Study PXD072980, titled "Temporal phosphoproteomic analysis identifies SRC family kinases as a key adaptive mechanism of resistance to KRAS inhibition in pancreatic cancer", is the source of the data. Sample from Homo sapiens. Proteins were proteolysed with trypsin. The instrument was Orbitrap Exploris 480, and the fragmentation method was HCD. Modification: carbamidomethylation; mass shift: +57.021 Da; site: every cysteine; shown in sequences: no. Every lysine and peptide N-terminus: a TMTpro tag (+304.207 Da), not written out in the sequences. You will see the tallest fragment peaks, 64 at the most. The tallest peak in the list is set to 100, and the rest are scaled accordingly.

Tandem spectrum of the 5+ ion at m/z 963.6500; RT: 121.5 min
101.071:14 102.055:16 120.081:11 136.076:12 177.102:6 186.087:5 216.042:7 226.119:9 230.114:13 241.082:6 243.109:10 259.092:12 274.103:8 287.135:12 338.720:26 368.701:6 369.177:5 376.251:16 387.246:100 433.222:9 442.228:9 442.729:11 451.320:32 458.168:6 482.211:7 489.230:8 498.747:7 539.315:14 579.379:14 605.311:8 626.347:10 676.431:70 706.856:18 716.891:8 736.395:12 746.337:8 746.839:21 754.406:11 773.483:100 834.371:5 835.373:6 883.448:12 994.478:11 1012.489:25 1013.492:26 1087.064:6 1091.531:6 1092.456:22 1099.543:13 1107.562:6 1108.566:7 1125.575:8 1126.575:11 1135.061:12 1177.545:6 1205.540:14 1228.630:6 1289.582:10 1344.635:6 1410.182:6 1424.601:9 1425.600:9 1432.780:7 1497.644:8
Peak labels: 451.320 y1, 579.379 y2, 676.431 y3, 338.720 y3++, 773.483 y4, 387.246 y4++, 376.251 b1, 539.315 b2, 626.347 b3, 754.406 b4, 883.448 b5, 1012.489 b6, 1125.575 b7, 736.395 b4-H2O, 994.478 b6-H2O, 1107.562 b7-H2O, 186.087 int(QG), 226.119 int(QP), 241.082 int(EE-H2O), 243.109 int(QN), 259.092 int(EE), 274.103 int(TGD), 101.071 Imm-Q, 102.055 Imm-E, 120.081 Imm-F, 136.076 Imm-Y, 216.042 Imm-Y(ph), 1013.492 b6 13C, 1108.566 b7-H2O 13C, 1126.575 b7 13C
Candidates:
- AYSQEEIT(+79.97)QGFEETGDTLYAPY(+79.97)STHFQLQNQPPQK, probability 0.20
- AYSQEEIT(+79.97)QGFEETGDTLY(+79.97)APYSTHFQLQNQPPQK, probability 0.15
- AYSQEEITQGFEETGDTLY(+79.97)APY(+79.97)STHFQLQNQPPQK, probability 0.05
- AYS(+79.97)QEEITQGFEETGDTLYAPY(+79.97)STHFQLQNQPPQK, probability 0.05